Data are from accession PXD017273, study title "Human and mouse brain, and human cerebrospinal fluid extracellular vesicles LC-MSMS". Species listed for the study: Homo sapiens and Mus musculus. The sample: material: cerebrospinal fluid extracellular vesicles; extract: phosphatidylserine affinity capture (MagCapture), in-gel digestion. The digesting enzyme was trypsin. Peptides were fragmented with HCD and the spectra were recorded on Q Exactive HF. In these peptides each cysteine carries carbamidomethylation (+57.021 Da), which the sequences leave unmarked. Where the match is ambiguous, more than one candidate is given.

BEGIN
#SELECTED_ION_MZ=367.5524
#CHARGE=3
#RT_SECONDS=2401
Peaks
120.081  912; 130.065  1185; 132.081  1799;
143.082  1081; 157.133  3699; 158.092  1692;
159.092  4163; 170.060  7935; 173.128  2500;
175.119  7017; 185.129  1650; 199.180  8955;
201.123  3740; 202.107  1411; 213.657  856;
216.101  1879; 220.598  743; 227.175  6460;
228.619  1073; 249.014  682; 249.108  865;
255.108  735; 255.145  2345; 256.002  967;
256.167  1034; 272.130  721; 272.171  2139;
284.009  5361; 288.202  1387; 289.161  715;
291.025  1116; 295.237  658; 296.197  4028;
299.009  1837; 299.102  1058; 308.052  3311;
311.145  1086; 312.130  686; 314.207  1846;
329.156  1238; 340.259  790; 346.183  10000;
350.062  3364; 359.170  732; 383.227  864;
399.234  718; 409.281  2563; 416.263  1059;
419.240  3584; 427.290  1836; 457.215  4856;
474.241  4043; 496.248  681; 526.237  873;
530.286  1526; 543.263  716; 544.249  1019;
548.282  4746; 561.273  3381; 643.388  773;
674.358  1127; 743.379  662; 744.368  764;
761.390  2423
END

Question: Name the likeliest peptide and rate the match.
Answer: LLISLSQGNR (0.99)

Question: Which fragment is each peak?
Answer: 158.092 -> y1-17 | 173.128 -> int IS-28 | 175.119 -> y1 | 199.180 -> a2 | 201.123 -> int IS | 227.175 -> b2 | 289.161 -> y2 | 296.197 -> int LIS-18 | 314.207 -> int LIS | 329.156 -> y3-17 | 340.259 -> b3 | 346.183 -> y3 | 409.281 -> b4-18 | 427.290 -> b4 | 457.215 -> y4-17 | 474.241 -> y4 | 543.263 -> y5-18 | 544.249 -> y5-17 | 561.273 -> y5 | 674.358 -> y6 | 743.379 -> y7-18 | 744.368 -> y7-17 | 761.390 -> y7

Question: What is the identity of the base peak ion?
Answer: Identity of m/z 346.183: y3 - the last 3 residues (GNR), charge 1+.

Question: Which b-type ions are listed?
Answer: b2, b3 and b4.

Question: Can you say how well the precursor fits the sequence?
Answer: Calculated m/z: 367.5523; error: +0.4 ppm.